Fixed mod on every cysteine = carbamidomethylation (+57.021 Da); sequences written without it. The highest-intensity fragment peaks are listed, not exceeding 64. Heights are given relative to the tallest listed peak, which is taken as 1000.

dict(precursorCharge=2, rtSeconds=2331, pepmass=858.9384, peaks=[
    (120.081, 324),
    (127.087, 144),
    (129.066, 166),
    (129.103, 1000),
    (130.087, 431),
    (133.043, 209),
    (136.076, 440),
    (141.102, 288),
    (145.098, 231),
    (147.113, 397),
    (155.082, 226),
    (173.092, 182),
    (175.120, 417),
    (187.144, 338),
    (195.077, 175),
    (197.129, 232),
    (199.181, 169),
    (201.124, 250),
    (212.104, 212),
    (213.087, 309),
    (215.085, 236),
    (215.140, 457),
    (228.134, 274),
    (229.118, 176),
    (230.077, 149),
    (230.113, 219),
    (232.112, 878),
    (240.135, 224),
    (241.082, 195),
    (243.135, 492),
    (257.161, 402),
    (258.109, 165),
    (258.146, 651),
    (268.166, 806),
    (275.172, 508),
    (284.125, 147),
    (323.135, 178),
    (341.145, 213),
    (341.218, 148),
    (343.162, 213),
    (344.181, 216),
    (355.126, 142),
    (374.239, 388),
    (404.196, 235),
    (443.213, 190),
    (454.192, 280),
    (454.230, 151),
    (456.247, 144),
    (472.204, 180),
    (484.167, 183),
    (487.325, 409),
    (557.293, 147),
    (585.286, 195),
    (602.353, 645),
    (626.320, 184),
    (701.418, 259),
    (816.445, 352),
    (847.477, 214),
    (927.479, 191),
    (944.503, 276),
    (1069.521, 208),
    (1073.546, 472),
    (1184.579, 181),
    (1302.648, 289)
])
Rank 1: ATLETQEQDVDLVQK
Assignment confidence: very high, 99%
Modifications: none
Formula: C72H121N19O29
Theoretical neutral mass: 1715.8578 Da
Precursor error: +2.6 ppm
From protein: Interstitial collagenase (MMP1, P03956)
Measured neutral mass: 1715.862 Da
Order not shown by the fragments: A1-T2, L3-E4, T5-Q6
Ions assigned: 129.103 y1-H2O, 130.087 y1-NH3, 145.098 a2, 147.113 y1, 155.082 b2-H2O, 173.092 b2, 257.161 y2-H2O, 258.146 y2-NH3, 268.166 b3-H2O, 275.172 y2, 341.218 int. LVQ, 343.162 int. QDV, 344.181 int. TLE, 374.239 y3, 443.213 int. DVDL, 456.247 int. DLVQ, 472.204 int. EQDV, 487.325 y4, 602.353 y5, 626.320 b6-H2O, 701.418 y6, 816.445 y7, 927.479 y8-NH3, 944.503 y8, 1073.546 y9, 1184.579 y10-NH3, 1302.648 y11

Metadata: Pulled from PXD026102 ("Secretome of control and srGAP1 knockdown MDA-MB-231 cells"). This sample is of Homo sapiens origin. Experimental condition: strain: MDA-MB-231; material: conditioned medium (secretome); health: breast cancer; time: 48 h conditioning. Proteins were subjected to digestion with trypsin. The instrument used was Q Exactive HF.